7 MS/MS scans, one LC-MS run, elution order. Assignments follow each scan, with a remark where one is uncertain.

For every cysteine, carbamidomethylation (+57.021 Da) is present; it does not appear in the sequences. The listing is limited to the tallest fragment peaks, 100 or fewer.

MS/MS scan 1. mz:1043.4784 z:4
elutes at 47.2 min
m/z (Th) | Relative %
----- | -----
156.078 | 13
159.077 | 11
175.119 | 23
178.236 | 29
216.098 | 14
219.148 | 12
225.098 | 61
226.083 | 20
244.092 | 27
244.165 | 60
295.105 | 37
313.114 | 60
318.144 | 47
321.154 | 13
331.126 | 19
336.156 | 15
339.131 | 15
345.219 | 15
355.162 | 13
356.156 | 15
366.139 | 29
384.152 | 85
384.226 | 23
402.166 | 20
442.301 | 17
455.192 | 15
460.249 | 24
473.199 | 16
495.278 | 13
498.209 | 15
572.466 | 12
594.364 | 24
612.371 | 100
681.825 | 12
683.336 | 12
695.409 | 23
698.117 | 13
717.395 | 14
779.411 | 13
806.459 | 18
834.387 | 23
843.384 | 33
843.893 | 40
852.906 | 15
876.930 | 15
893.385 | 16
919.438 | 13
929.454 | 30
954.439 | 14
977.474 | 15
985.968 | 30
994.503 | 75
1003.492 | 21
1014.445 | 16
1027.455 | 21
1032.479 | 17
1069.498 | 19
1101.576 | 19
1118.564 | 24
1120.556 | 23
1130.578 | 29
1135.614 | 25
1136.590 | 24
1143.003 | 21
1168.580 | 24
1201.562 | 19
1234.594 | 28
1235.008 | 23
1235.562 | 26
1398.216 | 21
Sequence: ENSAAPS[Phospho]PGRPQSAS[Phospho]PAKEEQKSETLVNAQQT[Phospho]PLGTPK
Certainty: toss-up, 40%
Other candidates: ENSAAPSPGRPQS[Phospho]AS[Phospho]PAKEEQKSETLVNAQQT[Phospho]PLGTPK [long shot, 10%]; ENSAAPS[Phospho]PGRPQS[Phospho]ASPAKEEQKSETLVNAQQT[Phospho]PLGTPK [long shot, 10%]; ENSAAPS[Phospho]PGRPQSAS[Phospho]PAKEEQKSETLVNAQQTPLGT[Phospho]PK [long shot, 5%]; none of these [long shot, 35%]
Observed mass: 4169.884 Da
Peak assignments for the first candidate: 244.165 -> y2 +PK; 345.219 -> y3 +T; 612.371 -> y6 +PLG; 1120.556 -> y10; 1234.594 -> y11 +N; 244.092 -> b2 +EN; 331.126 -> b3 +S; 402.166 -> b4 +A; 473.199 -> b5 +A; 384.226 -> y4-H2O; 594.364 -> y6-H2O; 695.409 -> y7-H3PO4; 1032.479 -> y9-NH3; 1136.590 -> y11-H3PO4; 226.083 -> b2-H2O; 313.114 -> b3-H2O; 384.152 -> b4-H2O; 455.192 -> b5-H2O; 1027.455 -> b20-H3PO4 2+; 216.098 -> a2; 683.336 -> int(PAKEEQ)

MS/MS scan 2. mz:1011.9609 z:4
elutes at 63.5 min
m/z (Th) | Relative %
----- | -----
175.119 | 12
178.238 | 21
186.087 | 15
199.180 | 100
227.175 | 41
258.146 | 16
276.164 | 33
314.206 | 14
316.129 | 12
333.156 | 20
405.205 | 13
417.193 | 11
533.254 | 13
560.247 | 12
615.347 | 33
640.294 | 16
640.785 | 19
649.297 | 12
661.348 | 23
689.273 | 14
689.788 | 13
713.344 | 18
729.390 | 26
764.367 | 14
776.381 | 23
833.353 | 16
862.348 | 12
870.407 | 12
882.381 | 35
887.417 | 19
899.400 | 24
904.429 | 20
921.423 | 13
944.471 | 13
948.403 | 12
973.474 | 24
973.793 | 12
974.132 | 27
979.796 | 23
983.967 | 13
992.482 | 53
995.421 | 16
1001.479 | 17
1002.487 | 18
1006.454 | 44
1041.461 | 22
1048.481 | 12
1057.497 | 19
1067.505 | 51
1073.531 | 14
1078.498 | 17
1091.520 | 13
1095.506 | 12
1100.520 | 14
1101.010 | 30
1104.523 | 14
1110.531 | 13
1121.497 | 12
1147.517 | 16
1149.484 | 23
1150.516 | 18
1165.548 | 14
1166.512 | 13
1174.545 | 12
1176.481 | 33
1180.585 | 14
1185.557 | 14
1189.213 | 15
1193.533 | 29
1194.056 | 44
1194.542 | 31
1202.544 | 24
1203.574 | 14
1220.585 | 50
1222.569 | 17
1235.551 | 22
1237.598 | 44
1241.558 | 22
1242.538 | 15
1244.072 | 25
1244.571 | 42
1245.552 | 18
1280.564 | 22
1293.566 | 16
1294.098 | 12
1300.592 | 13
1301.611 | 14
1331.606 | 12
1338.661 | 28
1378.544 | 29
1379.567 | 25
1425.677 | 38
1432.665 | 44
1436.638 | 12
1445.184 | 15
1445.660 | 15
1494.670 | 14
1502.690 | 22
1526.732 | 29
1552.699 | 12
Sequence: IISAN[Deamidated]GCKVDNSSLTGESEPQT[Phospho]RSPDFTNENPLETR
Certainty: toss-up, 50%
Other candidates: IISANGCKVDNSSLTGESEPQTRS[Phospho]PDFTNENPLETR as its M+1 isotope [long shot, 20%]; IISANGCKVDN[Deamidated]SSLTGESEPQT[Phospho]RSPDFTNENPLETR [long shot, 10%]; none of these [long shot, 20%]
Protein: Sodium/potassium-transporting ATPase subunit alpha-1 (Atp1a1, Q8VDN2) | Protein positions: 205-240 | Observed mass: 4043.814 Da
Peak assignments for the first candidate: 175.119 -> y1 +R; 276.164 -> y2 +T; 405.205 -> y3 +E; 615.347 -> y5 +PL; 729.390 -> y6 +N; 1073.531 -> y9 +TNE; 1220.585 -> y10 +F; 1432.665 -> y12 +PD; 1041.461 -> y17 2+; 1149.484 -> y19 2+ +SE; 1242.538 -> y21 2+ +GE; 1436.638 -> y25 2+; 227.175 -> b2 +II; 314.206 -> b3 +S; 944.471 -> b9; 1203.574 -> y10-NH3; 1502.690 -> y13-NH3; 992.482 -> y17-H3PO4 2+; 1100.520 -> y19-H3PO4 2+; 1193.533 -> y21-H3PO4 2+; 1244.072 -> y22-H3PO4 2+; 1300.592 -> y23-H3PO4 2+; 199.180 -> a2; 1244.571 -> y22-H3PO4 2+ isotope

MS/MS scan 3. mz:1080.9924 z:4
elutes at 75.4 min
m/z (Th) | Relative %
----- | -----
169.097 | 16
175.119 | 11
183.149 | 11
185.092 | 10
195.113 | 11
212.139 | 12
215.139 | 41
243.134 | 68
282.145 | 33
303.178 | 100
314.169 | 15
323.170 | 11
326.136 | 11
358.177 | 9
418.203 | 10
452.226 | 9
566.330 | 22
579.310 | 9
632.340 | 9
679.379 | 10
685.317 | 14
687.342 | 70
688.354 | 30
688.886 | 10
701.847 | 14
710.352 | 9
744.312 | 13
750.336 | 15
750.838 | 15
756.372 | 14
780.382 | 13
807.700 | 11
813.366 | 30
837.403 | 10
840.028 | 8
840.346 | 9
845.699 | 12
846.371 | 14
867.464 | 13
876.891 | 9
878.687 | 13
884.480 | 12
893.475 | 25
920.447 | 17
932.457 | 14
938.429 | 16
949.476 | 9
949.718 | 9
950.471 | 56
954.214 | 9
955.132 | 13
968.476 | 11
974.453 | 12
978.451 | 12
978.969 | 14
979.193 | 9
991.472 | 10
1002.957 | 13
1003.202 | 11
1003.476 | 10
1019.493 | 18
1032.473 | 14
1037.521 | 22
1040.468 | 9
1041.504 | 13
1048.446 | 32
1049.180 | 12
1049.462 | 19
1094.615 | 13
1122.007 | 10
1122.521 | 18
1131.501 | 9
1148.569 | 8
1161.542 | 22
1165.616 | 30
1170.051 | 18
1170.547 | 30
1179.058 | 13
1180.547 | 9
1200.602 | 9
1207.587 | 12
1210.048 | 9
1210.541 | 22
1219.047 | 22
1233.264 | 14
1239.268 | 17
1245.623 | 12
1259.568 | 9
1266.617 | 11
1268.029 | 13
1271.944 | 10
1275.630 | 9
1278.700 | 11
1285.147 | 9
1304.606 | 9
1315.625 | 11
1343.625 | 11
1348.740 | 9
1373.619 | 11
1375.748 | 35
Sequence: LEAPPS[Phospho]PSLGSGLGSKPLPPYPT[Phospho]EPSSPERSPPS[Phospho]PATDQR
Certainty: long shot, 25%
Other candidates: LEAPPSPSLGSGLGSKPLPPY[Phospho]PTEPSSPERS[Phospho]PPS[Phospho]PATDQR [long shot, 15%]; LEAPPSPSLGSGLGSKPLPPY[Phospho]PTEPSS[Phospho]PERSPPS[Phospho]PATDQR [long shot, 10%]; LEAPPSPSLGSGLGSKPLPPY[Phospho]PT[Phospho]EPSSPERSPPS[Phospho]PATDQR [long shot, 10%]; none of these [toss-up, 40%]
Observed mass: 4319.940 Da
Peak assignments for the first candidate: 175.119 -> y1 +R; 303.178 -> y2 +Q; 418.203 -> y3 +D; 687.342 -> y6 +PAT; 1048.446 -> y9 +PPS[Phospho]; 846.371 -> y15 2+; 243.134 -> b2 +LE; 314.169 -> b3 +A; 1343.625 -> b14; 1315.625 -> b25 2+; 950.471 -> y9-H3PO4; 710.352 -> y13-H3PO4 2+; 750.336 -> y13-H2O 2+; 1049.462 -> y19-H3PO4 2+; 1268.029 -> y22-H2O 2+; 884.480 -> b19-H3PO4 2+; 1266.617 -> b25-H3PO4 2+; 215.139 -> a2; 282.145 -> int(SPP); 358.177 -> int(PPY); 750.838 -> y13-H2O 2+ isotope

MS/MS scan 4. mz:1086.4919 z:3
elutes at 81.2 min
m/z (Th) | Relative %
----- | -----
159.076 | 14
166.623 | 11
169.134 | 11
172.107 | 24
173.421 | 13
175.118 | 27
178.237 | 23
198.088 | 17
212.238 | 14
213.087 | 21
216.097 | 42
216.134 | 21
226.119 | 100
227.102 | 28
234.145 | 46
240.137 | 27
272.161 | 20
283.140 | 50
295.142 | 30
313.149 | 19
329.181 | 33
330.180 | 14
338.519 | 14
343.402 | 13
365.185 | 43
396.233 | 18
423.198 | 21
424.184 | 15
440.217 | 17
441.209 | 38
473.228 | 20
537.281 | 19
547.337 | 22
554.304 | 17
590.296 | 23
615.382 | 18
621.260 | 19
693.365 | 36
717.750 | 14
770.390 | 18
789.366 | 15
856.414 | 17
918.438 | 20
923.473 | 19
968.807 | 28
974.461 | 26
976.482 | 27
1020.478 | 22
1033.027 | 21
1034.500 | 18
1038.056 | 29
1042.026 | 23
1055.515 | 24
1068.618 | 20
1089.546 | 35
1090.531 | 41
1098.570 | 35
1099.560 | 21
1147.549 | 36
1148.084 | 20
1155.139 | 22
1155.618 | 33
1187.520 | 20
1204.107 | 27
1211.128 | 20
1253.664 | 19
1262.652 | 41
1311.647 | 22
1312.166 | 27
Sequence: SAGPQSQLLAS[Phospho]VIAEKSRS[Phospho]PS[Phospho]TESQLMSK
Certainty: long shot, 15%
Other candidates: SAGPQSQLLAS[Phospho]VIAEKS[Phospho]RS[Phospho]PSTESQLMSK [long shot, 15%]; SAGPQSQLLASVIAEKS[Phospho]RS[Phospho]PS[Phospho]TESQLMSK [long shot, 10%]; SAGPQSQLLAS[Phospho]VIAEKSRS[Phospho]PST[Phospho]ESQLMSK [long shot, 10%]; none of these [toss-up, 50%]
Observed mass: 3256.454 Da
Peak assignments for the first candidate: 234.145 -> y2 +SK; 365.185 -> y3 +M; 693.365 -> y6 +SQL; 159.076 -> b2 +SA; 216.097 -> b3 +G; 313.149 -> b4 +P; 441.209 -> b5 +Q; 216.134 -> y2-H2O; 1020.478 -> y18-H3PO4 2+; 198.088 -> b3-H2O; 295.142 -> b4-H2O; 423.198 -> b5-H2O; 424.184 -> b5-NH3; 226.119 -> int(AGP); 283.140 -> int(GPQ); 329.181 -> int(SQL)

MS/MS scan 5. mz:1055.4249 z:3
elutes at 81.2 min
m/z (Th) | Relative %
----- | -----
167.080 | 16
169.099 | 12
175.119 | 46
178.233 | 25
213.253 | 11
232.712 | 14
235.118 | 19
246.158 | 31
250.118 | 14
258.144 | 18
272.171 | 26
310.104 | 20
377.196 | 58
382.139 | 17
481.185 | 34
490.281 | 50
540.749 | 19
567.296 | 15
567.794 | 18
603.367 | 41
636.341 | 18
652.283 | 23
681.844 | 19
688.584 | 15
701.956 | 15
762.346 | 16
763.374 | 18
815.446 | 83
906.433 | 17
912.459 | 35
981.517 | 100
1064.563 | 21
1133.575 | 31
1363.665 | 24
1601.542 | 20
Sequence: DMPHPLAGS[Phospho]SSEEAVGGDST[Phospho]PS[Phospho]PDLLMAR
Certainty: long shot, 15%
Other candidates: DMPHPLAGSSSEEAVGGDS[Phospho]T[Phospho]PS[Phospho]PDLLMAR [long shot, 15%]; DMPHPLAGSSS[Phospho]EEAVGGDST[Phospho]PS[Phospho]PDLLMAR [long shot, 10%]; DMPHPLAGSS[Phospho]SEEAVGGDST[Phospho]PS[Phospho]PDLLMAR [long shot, 10%]; none of these [toss-up, 50%]
Observed mass: 3163.253 Da
Peak assignments for the first candidate: 175.119 -> y1 +R; 246.158 -> y2 +A; 377.196 -> y3 +M; 490.281 -> y4 +L; 603.367 -> y5 +L; 815.446 -> y7 +PD; 481.185 -> b4; 981.517 -> y9-H3PO4; 235.118 -> int(PH)

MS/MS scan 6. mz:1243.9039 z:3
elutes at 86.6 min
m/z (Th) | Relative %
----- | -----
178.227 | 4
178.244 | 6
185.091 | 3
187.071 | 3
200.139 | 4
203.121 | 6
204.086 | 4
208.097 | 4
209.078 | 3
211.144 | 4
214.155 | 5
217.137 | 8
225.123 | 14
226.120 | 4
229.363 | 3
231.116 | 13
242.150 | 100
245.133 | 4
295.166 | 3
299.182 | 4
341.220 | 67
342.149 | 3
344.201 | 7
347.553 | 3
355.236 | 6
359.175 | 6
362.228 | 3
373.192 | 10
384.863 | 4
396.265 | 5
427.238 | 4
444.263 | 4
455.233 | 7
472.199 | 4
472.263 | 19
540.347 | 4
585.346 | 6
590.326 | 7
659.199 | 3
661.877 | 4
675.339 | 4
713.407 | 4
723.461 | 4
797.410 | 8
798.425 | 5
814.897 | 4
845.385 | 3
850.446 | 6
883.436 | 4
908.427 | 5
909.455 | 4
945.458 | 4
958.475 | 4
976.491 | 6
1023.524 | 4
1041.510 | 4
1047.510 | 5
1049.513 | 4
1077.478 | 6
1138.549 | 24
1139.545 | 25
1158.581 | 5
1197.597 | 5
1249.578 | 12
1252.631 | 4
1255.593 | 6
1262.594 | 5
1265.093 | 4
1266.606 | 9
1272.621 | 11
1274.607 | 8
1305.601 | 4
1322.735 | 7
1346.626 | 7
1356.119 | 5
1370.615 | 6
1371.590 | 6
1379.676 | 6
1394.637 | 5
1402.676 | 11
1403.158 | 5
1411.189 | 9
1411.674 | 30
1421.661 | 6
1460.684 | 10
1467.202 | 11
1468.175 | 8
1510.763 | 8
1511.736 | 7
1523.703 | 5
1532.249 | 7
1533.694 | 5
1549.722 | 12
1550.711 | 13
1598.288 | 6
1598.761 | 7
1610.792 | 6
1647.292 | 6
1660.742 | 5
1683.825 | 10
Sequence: LQVMIQPS[Phospho]EDIVRPENGPEQPQAGSSAS[Phospho]KEAYI as its M+1 isotope
Certainty: long shot, 20%
Other candidates: LQVMIQPSEDIVRPENGPEQPQAGS[Phospho]SAS[Phospho]KEAYI as its M+1 isotope [long shot, 20%]; LQVMIQPSEDIVRPENGPEQPQAGS[Phospho]S[Phospho]ASKEAYI as its M+1 isotope [long shot, 15%]; LQVMIQPS[Phospho]EDIVRPENGPEQPQAGSS[Phospho]ASKEAYI as its M+1 isotope [long shot, 15%]; none of these [long shot, 30%]
Observed mass: 3728.690 Da (M+1 peak)
Peak assignments for the first candidate: 295.166 -> y2 +YI; 242.150 -> b2 +LQ; 341.220 -> b3 +V; 472.263 -> b4 +M; 585.346 -> b5 +I; 713.407 -> b6 +Q; 850.446 -> y8-H3PO4; 1370.615 -> y13-H2O; 1371.590 -> y13-NH3; 1523.703 -> y28-H3PO4 2+; 225.123 -> b2-NH3; 455.233 -> b4-NH3; 1274.607 -> b22-H2O 2+; 214.155 -> a2; 444.263 -> a4; 344.201 -> int(VMI); 359.175 -> int(QVM); 373.192 -> int(MIQ)

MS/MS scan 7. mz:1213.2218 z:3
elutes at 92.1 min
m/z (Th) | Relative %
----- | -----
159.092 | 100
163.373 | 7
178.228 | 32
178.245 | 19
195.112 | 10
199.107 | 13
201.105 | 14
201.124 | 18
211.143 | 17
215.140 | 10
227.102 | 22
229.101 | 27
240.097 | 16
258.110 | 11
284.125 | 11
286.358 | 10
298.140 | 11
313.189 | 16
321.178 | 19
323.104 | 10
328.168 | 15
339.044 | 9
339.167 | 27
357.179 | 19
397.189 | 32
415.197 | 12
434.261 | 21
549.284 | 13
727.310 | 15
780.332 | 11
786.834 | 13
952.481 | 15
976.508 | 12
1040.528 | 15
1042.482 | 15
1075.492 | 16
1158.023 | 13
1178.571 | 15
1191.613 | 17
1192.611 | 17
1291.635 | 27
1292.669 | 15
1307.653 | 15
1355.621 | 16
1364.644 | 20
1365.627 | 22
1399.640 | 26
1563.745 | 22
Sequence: DLWPMVS[Phospho]PEDTQSLSFSEESPSKETSLDISSK as its M+1 isotope
Certainty: long shot, 25%
Other candidates: DLWPMVSPEDTQSLSFSEES[Phospho]PSKETSLDISSK as its M+1 isotope [long shot, 10%]; DLWPMVSPEDTQSLSFSEESPSKET[Phospho]SLDISSK as its M+1 isotope [long shot, 5%]; none of these [toss-up, 60%]
Observed mass: 3636.644 Da (M+1 peak)
Peak assignments for the first candidate: 321.178 -> y3 +SSK; 434.261 -> y4 +I; 549.284 -> y5 +D; 1364.644 -> y25 2+; 415.197 -> b3 +DLW; 1355.621 -> y25-H2O 2+; 397.189 -> b3-H2O; 201.124 -> a2; 313.189 -> int(PSK); 328.168 -> int(PMV); 159.092 -> Imm-W

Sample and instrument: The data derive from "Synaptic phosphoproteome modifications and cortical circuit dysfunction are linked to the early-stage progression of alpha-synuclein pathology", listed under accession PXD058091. Species of origin: Mus musculus. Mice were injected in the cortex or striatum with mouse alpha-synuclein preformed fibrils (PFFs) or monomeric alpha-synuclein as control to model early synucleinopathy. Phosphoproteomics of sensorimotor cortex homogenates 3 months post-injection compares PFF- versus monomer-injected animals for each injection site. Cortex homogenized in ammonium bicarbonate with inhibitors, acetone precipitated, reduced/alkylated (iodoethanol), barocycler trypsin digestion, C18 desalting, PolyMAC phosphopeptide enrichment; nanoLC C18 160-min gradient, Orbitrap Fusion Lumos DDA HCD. Sample conditions: strain: C57; material: sensorimotor cortex homogenate; treatment: monomeric alpha-synuclein (control); time: 3 months post-injection; extract: phosphopeptide enrichment (PolyMAC). Peptides were generated by digestion with trypsin. Precursors were fragmented using HCD; instrument: Orbitrap Fusion Lumos.